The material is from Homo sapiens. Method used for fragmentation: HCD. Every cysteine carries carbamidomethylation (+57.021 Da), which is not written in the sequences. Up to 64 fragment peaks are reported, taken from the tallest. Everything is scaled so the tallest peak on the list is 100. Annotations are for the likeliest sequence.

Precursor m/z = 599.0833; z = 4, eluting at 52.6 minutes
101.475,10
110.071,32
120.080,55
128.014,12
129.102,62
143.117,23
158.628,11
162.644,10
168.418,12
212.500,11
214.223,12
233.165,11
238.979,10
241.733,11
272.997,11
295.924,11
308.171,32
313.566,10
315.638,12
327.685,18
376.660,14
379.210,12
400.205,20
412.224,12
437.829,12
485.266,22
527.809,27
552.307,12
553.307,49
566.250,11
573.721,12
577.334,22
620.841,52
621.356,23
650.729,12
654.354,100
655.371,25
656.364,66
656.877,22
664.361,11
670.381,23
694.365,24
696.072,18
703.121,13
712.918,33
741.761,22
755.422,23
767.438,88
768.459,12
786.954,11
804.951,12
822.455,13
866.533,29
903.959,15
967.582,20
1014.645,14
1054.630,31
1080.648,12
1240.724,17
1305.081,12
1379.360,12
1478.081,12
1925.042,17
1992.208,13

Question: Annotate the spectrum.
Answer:
y4 553.31
y5 +T 654.35
y5 2+ 327.69
y6 +L 767.44
y10 2+ 577.33
y12 2+ +AS 656.36
y13 2+ +L 712.92
b3 +AVH 308.17
b4 +A 379.21
b7 +SLD 694.37
b8 +K 822.46
b9 2+ +F 485.27
b12 2+ +LAS 620.84
b13 2+ +V 670.38
b15-H2O 2+ 755.42
b16-H2O 2+ 804.95
a2 143.12
imm(H) 110.07
imm(F) 120.08

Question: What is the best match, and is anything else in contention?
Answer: AVHASLDKFLASVSTVLTSKYR - 99%

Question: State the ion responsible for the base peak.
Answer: The identity of the m/z 654.354 peak is y5: the last 5 residues (TSKYR), charge 1+.

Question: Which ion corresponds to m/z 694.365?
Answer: The ion at m/z 694.365 is b7, corresponding to the first 7 residues (AVHASLD), charge 1+.